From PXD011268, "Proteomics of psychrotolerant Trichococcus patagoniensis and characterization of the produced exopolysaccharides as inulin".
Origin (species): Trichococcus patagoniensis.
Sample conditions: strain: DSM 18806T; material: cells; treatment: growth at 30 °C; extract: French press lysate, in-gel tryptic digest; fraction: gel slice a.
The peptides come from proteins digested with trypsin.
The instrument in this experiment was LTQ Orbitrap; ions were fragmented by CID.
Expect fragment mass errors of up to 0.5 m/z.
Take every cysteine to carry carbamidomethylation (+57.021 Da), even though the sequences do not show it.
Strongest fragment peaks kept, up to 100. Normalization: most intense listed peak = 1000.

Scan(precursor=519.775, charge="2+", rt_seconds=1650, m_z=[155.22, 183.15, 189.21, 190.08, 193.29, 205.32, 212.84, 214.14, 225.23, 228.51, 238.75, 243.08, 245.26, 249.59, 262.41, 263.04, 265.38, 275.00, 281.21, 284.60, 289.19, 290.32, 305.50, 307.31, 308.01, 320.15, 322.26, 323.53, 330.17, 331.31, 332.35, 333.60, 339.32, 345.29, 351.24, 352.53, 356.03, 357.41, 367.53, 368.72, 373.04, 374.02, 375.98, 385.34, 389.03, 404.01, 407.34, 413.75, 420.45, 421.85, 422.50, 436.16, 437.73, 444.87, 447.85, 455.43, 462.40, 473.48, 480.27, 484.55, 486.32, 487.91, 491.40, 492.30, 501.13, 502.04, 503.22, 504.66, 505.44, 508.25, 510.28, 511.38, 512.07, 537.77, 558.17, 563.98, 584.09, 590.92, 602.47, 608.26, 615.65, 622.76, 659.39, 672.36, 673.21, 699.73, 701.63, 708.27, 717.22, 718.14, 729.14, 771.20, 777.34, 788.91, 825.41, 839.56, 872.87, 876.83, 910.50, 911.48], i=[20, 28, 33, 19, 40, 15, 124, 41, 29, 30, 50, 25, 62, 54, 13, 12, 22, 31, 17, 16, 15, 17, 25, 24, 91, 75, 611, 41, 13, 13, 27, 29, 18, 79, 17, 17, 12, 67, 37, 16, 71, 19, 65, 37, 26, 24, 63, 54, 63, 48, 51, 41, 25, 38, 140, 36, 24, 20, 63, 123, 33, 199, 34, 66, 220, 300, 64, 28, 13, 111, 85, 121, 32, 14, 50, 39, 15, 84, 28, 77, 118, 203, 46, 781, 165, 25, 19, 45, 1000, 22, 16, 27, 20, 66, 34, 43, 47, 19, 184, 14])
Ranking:
- KAMSLADFR: 95%
PTMs: none
Molecular formula: C45H75N13O13S
Calculated monoisotopic mass: 1037.5328 Da
Cleavages seen: 5 of 8
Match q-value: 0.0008
Precursor neutral mass: 1037.535 Da
Order taken from the database: M3-L5, F8-R9
Matched peaks: 322.26 (y2); 508.25 (y4); 839.56 (y7); 910.50 (y8); 602.47 (b6); 717.22 (b7); 183.15 (b2-NH3); 718.14 (b7 M+1); 911.48 (y8 M+1)